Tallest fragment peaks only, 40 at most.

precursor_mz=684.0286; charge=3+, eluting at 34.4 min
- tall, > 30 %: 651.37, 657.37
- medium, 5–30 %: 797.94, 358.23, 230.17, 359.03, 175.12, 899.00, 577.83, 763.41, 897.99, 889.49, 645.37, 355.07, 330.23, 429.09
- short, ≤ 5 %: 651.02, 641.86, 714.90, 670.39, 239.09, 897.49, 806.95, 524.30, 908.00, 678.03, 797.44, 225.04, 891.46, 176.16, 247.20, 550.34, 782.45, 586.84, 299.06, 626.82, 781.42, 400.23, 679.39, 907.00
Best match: [TMT6plex]-QPS[Phospho]ASK[TMT6plex]DQPLAVDR
Assignment confidence: 0.98
PTMs: a TMT 6/10/11-plex tag on the N-terminus, phosphorylation on S3 and a TMT 6/10/11-plex tag on K6 | Molecular formula: C79[13C]8H147N22[15N]2O30P | Calculated monoisotopic mass: 2049.0662 Da | Explained intensity: 63% | Backbone bonds with an ion: 6 of 13 | Neutral mass: 2049.064 Da
Ions assigned: 175.12 [y1]; 670.39 [y6]; 679.39 [y10(2+)]; 714.90 [y11(2+)]; 358.23 [b1]; 626.82 [b7(2+)]; 781.42 [y7-NH3]; 797.94 [y13-H3PO4(2+)]; 524.30 [b3-H3PO4]; 577.83 [b7-H3PO4(2+)]; 641.86 [b8-H3PO4(2+)]; 782.45 [b11-H3PO4(2+)]; 889.49 [b13-H3PO4(2+)]; 330.23 [a1]; 651.37 [prec-H3PO4(3+)]; 678.03 [prec-H2O(3+)]; 230.17 [intact tag]

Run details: Biological source: Mus musculus. Proteins were digested with trypsin. Instrument used: Orbitrap Fusion Lumos.